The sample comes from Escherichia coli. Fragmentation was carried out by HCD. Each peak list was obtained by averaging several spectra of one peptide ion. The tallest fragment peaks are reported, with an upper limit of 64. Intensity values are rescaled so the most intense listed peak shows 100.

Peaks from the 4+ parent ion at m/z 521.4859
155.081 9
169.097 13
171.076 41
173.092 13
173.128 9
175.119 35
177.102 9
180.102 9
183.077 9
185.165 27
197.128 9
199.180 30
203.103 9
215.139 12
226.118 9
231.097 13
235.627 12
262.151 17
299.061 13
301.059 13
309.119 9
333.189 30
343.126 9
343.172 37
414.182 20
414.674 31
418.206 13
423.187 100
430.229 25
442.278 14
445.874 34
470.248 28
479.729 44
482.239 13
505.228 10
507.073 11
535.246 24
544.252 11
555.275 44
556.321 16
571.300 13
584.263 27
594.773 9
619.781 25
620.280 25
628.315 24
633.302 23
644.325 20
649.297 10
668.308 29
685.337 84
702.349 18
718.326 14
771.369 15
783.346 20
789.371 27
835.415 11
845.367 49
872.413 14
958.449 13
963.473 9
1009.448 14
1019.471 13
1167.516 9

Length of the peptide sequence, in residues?
19 amino acid residues.

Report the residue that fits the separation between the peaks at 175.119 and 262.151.
The interval measures 87.032 and matches serine (S), residue mass 87.032.

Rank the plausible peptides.
VLSM(ox)GDFST(ac)ELC(cam)GGTHASR
Certainty: secure

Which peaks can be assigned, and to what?
175.119 y1
185.165 a2
203.103 ST(ac)-CO internal
231.097 ST(ac) internal
235.627 y4²⁺
262.151 y2
333.189 y3
343.172 y7²⁺
414.182 y8-H2O²⁺
414.674 y8-NH3²⁺
423.187 y8²⁺
470.248 y4
479.729 y9²⁺
535.246 y10-H2O²⁺
544.252 y10²⁺
555.275 b6-CH4SO
571.300 y5
628.315 y6
668.308 y7-NH3
685.337 y7
702.349 b7-CH4SO
789.371 b8-CH4SO
845.367 y8
958.449 y9